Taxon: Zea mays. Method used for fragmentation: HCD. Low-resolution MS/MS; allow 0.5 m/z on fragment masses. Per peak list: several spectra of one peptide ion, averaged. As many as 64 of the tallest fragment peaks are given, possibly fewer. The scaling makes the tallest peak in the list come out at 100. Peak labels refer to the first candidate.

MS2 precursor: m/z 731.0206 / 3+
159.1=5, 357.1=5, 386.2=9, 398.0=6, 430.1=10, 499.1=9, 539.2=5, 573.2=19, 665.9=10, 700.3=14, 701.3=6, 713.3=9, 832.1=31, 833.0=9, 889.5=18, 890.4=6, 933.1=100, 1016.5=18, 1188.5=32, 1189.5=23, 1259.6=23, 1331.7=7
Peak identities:
386.2 a5
430.1 y8++
665.9 y14++
700.3 y6
701.3 y6 isotope
832.1 y18++
889.5 y19++
933.1 y20++
1016.5 y10
1188.5 y12
1189.5 y12 isotope
1259.6 y13
Ranking:
1. GVGISDGSTSAAGDASASKPQEAK: 90%
PTMs: none; Chemical formula: C88H147N27O38; Stretches of unproven order: G1-I4, G7-S10, G13-D14, A15-S16, A17-S18, K19-K24